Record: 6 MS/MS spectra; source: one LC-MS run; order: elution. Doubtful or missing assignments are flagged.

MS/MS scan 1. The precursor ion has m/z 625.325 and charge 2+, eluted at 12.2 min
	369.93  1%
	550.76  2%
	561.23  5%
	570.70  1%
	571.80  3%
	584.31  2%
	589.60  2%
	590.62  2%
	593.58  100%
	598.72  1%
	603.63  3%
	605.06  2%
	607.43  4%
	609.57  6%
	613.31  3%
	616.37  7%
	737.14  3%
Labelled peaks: a3 607.43 | precursor-H2O++ 616.37
Candidate: [TMT6plex]-EEM[Oxidation]QAQLR
ID confidence: low
Observed mass: 1248.635 Da

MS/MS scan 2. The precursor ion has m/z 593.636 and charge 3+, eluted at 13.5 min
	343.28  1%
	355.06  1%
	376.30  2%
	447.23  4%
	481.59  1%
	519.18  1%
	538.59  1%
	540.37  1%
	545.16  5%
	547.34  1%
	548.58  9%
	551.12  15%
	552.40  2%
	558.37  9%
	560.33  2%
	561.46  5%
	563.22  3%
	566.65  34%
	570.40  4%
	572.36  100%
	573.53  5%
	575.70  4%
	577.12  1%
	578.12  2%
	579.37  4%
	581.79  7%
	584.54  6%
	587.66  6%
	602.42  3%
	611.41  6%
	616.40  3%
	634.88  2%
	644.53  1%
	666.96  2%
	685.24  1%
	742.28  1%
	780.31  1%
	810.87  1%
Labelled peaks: y2 +AK[TMT6plex] 447.23 | y3 +T 548.58 | b3 +[TMT6plex]-VND 558.37 | b9++ 616.40 | b10++ +T 666.96
Candidate: [TMT6plex]-VNDAM[Oxidation]NM[Oxidation]GHTAK[TMT6plex]
ID confidence: high
Modified residues: a TMT 6/10/11-plex tag on the N-terminus, oxidation on M5, oxidation on M7 and a TMT 6/10/11-plex tag on K12; Observed mass: 1777.886 Da

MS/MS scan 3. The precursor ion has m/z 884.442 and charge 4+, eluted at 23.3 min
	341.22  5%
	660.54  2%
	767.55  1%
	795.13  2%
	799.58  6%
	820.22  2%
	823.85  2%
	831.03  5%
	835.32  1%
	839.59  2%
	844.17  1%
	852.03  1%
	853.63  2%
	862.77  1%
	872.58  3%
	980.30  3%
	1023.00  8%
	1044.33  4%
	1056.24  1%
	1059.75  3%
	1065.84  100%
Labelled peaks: y3 +PPQ 341.22 | b22+++ 872.58 | b26+++ 1023.00 | b27+++ +Q 1065.84
Candidate: [TMT6plex]-QHQDM[Oxidation]PAPRPPGPRPAPPQQEGPPEQQPPQ
ID confidence: fairly high
Modified residues: a TMT 6/10/11-plex tag on the N-terminus and oxidation on M5; Observed mass: 3533.739 Da

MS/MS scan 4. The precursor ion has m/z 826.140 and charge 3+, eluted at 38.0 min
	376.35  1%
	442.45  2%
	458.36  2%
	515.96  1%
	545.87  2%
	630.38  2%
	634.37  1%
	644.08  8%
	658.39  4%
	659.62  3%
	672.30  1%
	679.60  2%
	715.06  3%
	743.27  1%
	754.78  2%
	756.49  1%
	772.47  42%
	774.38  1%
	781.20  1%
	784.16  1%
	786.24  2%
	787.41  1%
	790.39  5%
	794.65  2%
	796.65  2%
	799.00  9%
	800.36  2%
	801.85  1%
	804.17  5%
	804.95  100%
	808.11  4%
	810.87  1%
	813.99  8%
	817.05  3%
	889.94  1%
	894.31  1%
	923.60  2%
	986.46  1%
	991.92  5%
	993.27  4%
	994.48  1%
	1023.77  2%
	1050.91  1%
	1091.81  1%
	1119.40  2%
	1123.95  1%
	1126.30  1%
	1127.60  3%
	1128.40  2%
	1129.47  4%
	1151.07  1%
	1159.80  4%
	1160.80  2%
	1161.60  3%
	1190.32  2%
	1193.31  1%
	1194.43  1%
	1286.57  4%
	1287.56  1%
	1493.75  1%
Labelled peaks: y7 1286.57 | y7++ 644.08 | y8++ +A 679.60 | y9++ +A 715.06 | a5 772.47
Candidate: [TMT6plex]-TVNQQTM[Oxidation]AAPVVK[TMT6plex]EEK[TMT6plex]
ID confidence: fairly high
Modified residues: a TMT 6/10/11-plex tag on the N-terminus, oxidation on M7, a TMT 6/10/11-plex tag on K13 and a TMT 6/10/11-plex tag on K16; Observed mass: 2475.398 Da

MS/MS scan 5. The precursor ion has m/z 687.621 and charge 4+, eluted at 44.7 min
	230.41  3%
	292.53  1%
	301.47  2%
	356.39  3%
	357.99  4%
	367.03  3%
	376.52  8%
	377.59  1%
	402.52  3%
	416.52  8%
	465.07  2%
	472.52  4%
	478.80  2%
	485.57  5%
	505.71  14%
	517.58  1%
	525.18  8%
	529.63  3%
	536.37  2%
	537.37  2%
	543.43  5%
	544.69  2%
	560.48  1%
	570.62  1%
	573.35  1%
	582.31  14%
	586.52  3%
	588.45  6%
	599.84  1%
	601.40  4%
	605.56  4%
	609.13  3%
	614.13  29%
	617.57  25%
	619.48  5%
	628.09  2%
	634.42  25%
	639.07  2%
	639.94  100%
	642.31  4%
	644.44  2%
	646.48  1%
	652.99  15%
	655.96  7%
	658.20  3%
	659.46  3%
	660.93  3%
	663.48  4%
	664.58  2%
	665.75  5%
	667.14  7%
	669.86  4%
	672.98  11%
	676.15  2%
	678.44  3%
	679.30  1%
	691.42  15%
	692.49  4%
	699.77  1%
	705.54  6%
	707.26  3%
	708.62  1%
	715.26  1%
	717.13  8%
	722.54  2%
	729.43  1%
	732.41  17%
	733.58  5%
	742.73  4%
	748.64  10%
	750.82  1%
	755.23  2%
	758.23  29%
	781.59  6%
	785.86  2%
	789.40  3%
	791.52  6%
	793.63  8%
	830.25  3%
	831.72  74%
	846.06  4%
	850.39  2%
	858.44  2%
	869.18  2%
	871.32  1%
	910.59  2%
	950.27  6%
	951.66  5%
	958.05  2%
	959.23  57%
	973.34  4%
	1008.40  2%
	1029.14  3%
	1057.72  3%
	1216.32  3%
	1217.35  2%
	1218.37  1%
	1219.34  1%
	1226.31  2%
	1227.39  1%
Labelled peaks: y1 +K[TMT6plex] 376.52 | y2 +E 505.71 | y3 +E 634.42 | y4 +G 691.42 | y6++ +NK[TMT6plex] 582.31 | y8++ +AA 652.99 | y9++ +Q 717.13 | y10++ +E 781.59 | y11++ +E 846.06 | y13++ +PE 959.23 | y13+++ 639.94 | y14+++ +V 672.98 | y18++ 1216.32 | b4 619.48 | b5 +I 732.41 | b6 +V 831.72 | b6++ 416.52 | b12++ 758.23 | b13++ +A 793.63 | b15++ +NK[TMT6plex] 1029.14 | y7++ or y3-NH3 617.57 | y1 isotope 377.59 | y4 isotope 692.49 | b5 isotope 733.58
Candidate: [TMT6plex]-SQSSIVPEEEQAANK[TMT6plex]GEEK[TMT6plex]
ID confidence: high
Modified residues: a TMT 6/10/11-plex tag on the N-terminus, a TMT 6/10/11-plex tag on K15 and a TMT 6/10/11-plex tag on K19; Observed mass: 2746.455 Da

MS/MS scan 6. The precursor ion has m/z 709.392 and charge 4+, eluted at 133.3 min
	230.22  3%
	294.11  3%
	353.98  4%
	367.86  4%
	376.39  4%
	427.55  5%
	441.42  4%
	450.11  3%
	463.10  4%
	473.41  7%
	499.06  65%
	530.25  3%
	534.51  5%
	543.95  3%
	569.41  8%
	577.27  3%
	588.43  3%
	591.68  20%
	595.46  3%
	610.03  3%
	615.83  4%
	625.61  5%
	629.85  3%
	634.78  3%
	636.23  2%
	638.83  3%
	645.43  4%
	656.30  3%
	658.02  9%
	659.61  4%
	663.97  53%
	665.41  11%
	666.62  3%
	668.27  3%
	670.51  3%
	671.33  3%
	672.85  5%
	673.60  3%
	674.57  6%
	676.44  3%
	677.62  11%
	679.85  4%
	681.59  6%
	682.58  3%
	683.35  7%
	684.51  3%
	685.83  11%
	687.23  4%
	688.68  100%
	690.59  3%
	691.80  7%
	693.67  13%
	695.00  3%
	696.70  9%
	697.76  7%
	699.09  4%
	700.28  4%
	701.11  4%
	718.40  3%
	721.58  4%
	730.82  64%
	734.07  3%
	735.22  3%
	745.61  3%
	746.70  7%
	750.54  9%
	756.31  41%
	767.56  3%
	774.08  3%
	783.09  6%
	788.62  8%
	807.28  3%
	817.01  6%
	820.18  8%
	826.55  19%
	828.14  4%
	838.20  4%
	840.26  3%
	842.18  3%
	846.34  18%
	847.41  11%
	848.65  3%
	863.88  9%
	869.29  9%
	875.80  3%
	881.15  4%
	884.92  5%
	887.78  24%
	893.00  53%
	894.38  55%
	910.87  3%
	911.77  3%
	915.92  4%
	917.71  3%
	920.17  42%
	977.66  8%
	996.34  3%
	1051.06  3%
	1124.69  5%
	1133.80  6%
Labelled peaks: y5 569.41 | y6 +N 683.35 | y7 +Y 846.34 | y10++ +GK[TMT6plex]D 688.68 | y14++ 920.17 | y15++ +D 977.66 | b4++ 499.06 | b6++ +AN 591.68 | b8++ +YD 730.82 | b11+++ +GK[TMT6plex]D 663.97 | b13+++ +YN 756.31 | b14+++ +P 788.62 | b15+++ +L 826.55 | b16+++ +L 863.88 | b17+++ +A 887.78 | y6-H2O 665.41 | y6 isotope 684.51 | y7 isotope 847.41
Candidate: [TMT6plex]-K[TMT6plex]FFDANYDGK[TMT6plex]DYNPLLAR
ID confidence: high
Modified residues: a TMT 6/10/11-plex tag on the N-terminus, a TMT 6/10/11-plex tag on K1 and a TMT 6/10/11-plex tag on K10; Observed mass: 2833.539 Da

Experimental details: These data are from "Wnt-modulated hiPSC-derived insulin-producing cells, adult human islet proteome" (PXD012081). organism=Homo sapiens. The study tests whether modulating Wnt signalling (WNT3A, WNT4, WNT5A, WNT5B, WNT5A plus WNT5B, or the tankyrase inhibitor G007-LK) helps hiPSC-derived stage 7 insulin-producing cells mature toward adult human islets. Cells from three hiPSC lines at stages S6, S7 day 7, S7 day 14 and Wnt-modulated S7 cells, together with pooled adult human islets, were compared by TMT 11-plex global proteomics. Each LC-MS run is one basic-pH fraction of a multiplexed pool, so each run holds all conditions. Experimental condition: run type: fraction series; material: hiPSC-derived pancreatic endocrine cells and adult pancreatic islets (mixed in TMT pool); extract: basic pH reversed-phase peptide fraction. The proteins had been digested by trypsin. Mass spectrometer Orbitrap Fusion, fragmentation CID. MS2 resolution: low (0.5 m/z tolerance).